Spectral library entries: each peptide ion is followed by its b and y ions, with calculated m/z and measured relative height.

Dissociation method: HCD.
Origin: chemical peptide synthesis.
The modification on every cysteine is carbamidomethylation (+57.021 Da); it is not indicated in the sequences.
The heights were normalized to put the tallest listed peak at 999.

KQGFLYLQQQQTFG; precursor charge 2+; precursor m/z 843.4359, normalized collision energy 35
223.108[802] [y2]
257.161[258] [b2]
314.182[71] [b3]
324.155[186] [y3]
425.745[58] [b7^2+]
452.214[41] [y4]
461.251[256] [b4]
489.774[53] [b8^2+]
553.803[76] [b9^2+]
574.335[706] [b5]
617.833[46] [b10^2+]
737.398[999] [b6]
850.482[750] [b7]
978.541[578] [b8]
1106.599[295] [b9]
1234.658[165] [b10]
1362.716[36] [b11]

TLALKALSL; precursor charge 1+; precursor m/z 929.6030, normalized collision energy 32
215.139[231] [b2]
286.176[999] [b3]
399.260[350] [b4]
527.355[198] [b5]
531.350[286] [y5]
598.392[971] [b6]
644.434[107] [y6]
711.476[445] [b7]
715.471[38] [y7]
798.508[184] [b8]

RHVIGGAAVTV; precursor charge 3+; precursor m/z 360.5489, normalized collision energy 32
110.071[19] [immonium H]
118.086[537] [y1]
147.587[28] [b2^2+]
197.121[23] [b3^2+]
219.134[447] [y2]
253.664[33] [b4^2+]
282.174[94] [b5^2+]
294.167[215] [b2]
310.685[622] [b6^2+]
346.204[468] [b7^2+]
381.722[42] [b8^2+]
393.236[251] [b3]
506.320[77] [b4]
563.341[25] [b5]
620.363[610] [b6]
691.400[981] [b7]
762.437[999] [b8]
861.505[70] [b9]

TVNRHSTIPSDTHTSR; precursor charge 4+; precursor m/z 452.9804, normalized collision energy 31
175.119[61] [y1]
201.123[81] [b2]
250.632[208] [y4^2+]
262.151[41] [y2]
300.811[62] [y8^3+]
301.156[455] [y5^2+]
304.667[85] [b5^2+]
348.183[99] [b6^2+]
363.199[402] [y3]
398.707[149] [b7^2+]
402.186[99] [y7^2+]
450.712[999] [y8^2+]
455.249[98] [b8^2+]
500.258[134] [y4]
507.254[90] [y9^2+]
536.933[128] [y14^3+]
569.956[34] [y15^3+]
601.294[92] [y11^2+]
601.305[92] [y5]
604.805[136] [b11^2+]
608.326[44] [b5]
716.332[81] [y6]
796.406[64] [b7]
803.364[142] [y7]
900.417[272] [y8]
909.490[141] [b8]